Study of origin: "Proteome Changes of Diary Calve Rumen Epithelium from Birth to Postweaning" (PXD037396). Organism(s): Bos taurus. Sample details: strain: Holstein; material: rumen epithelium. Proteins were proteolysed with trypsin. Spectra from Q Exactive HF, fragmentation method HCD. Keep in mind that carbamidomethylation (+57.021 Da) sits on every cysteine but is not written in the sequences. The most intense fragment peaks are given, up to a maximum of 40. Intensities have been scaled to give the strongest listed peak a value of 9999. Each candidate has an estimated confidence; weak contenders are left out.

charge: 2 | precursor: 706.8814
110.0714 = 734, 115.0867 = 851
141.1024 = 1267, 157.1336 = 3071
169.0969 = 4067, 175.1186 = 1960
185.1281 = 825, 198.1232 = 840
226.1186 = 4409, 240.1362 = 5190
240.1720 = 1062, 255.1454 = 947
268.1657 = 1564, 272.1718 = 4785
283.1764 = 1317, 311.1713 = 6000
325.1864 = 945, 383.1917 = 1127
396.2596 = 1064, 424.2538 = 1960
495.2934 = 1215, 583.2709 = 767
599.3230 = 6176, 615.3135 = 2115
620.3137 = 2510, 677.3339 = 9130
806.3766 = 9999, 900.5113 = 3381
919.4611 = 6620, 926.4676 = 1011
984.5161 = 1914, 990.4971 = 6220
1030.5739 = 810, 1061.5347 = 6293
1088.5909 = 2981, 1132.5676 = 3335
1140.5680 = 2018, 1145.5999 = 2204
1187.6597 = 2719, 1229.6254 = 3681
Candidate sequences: unassigned
Observed mass: 1411.748 Da